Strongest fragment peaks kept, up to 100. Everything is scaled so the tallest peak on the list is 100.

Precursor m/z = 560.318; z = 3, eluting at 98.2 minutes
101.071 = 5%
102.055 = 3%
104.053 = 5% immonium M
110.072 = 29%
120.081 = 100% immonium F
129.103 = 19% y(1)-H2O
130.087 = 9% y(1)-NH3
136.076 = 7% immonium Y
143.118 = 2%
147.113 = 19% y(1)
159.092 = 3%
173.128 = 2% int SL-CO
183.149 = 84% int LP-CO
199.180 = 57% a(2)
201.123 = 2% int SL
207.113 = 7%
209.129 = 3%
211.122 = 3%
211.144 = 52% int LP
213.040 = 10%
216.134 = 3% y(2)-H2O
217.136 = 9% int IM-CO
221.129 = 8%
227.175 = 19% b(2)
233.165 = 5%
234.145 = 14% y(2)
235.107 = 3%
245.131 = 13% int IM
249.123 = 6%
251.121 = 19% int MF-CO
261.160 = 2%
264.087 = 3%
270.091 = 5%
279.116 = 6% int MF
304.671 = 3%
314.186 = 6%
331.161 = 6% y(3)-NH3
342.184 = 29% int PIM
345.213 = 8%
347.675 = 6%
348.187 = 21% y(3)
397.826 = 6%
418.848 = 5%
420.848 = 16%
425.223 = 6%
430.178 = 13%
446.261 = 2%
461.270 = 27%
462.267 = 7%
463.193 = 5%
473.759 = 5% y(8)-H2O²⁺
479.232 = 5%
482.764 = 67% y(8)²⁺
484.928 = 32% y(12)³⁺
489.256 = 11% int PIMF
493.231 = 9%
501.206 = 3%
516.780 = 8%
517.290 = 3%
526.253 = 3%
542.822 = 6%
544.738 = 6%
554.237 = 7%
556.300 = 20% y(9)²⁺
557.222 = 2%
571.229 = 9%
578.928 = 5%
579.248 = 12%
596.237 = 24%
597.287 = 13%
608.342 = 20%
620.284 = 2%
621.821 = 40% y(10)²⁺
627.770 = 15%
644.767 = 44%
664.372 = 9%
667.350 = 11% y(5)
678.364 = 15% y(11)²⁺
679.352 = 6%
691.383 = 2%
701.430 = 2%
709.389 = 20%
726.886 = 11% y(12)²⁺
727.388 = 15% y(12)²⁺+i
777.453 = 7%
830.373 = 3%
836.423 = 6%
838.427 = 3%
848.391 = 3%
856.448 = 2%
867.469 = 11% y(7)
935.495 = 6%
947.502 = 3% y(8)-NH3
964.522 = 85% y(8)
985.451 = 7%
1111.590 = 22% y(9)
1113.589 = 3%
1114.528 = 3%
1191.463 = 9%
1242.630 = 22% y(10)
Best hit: ILPIMFPSLYRNSK 99%
Theoretical neutral mass: 1677.9276 Da; Intensity explained: 64%; From protein: Serine/threonine-protein phosphatase 2A 56 kDa regulatory subunit gamma isoform (Ppp2r5c, Q60996); Residues: 366-379; Organism: Mus musculus; Stretches of unproven order: S8-L9, Y10-R11
Probably co-isolated: FSEHFSIHCCPPFTFLNSK [z=4] - b(2) 235.11, y(4) 461.27, b(4) 501.21, y(5) 608.34, y(6) 709.39, b(7) 848.39, b(8) 985.45

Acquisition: Organism of origin: Mus musculus. Sample conditions: strain: C57BL/10J; extract: SDS lysate, MED FASP LysC and trypsin digest. Digestion: trypsin. Instrument: Q Exactive HF, HCD.